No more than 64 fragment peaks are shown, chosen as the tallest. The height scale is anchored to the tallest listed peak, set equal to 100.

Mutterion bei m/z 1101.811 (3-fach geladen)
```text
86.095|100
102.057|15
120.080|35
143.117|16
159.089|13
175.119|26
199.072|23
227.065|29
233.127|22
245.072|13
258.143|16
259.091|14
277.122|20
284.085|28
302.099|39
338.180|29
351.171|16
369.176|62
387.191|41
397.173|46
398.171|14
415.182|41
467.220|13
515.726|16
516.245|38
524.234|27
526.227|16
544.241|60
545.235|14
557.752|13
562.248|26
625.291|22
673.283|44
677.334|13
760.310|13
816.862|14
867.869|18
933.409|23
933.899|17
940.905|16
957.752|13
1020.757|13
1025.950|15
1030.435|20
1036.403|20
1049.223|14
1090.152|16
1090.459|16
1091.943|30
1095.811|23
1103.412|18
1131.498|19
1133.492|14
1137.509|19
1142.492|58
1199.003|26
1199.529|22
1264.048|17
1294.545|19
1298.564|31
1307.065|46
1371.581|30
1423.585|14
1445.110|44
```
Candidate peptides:
#1 EN(+0.98)GLFESEITSTEGHTFEYTFEETGEYR: 95%
Modified residues: deamidation on N2; Share of listed intensity explained: 64%; Bonds covered: 17 of 27; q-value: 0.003; Organism: Haloferax mediterranei; Measured neutral mass: 3302.411 Da
Explained peaks: immonium L/I = 86.095 | a(1) = 102.057 | immonium F = 120.080 | y(1) = 175.119 | b(2)-H2O = 227.065 | b(2) = 245.072 | internal EE = 259.091 | b(3)-H2O = 284.085 | b(3) = 302.099 | y(2) = 338.180 | b(4)-H2O = 397.173 | b(4) = 415.182 | y(3) = 467.220 | y(8)²⁺ = 515.726 | b(5)-H2O = 544.241 | b(5)-NH3 = 545.235 | b(5) = 562.248 | y(5) = 625.291 | b(6)-H2O = 673.283 | b(7)-H2O = 760.310 | b(15)²⁺ = 816.862 | y(15)²⁺ = 933.409 | b(17)²⁺ = 940.905 | y(8) = 1030.435 | y(18)²⁺ = 1091.943 | precursor-H2O³⁺ = 1095.811 | y(9) = 1131.498 | y(19)-H2O²⁺ = 1133.492 | b(20)²⁺ = 1137.509 | y(19)²⁺ = 1142.492 | y(10) = 1294.545 | y(22)-NH3²⁺ = 1298.564 | y(22)²⁺ = 1307.065 | y(23)²⁺ = 1371.581 | y(11) = 1423.585 | y(24)²⁺ = 1445.110

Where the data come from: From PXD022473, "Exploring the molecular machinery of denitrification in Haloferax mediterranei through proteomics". The biological material was derived from Haloferax mediterranei ATCC 33500. Experimental condition: strain: R-4 (ATCC 33500); material: membrane fraction (detergent micelles); genotype: wild type; treatment: anaerobic with 50 mM nitrate (denitrifying); time: 6 days anaerobic incubation; medium: 20% salt water with 0.5% yeast extract; extract: Triton X-100 solubilised membrane proteins; method: reversed-phase peptide LC, positive ESI QTOF, Auto MS/MS. Digestion protease: trypsin. Which fragmentation method? CID.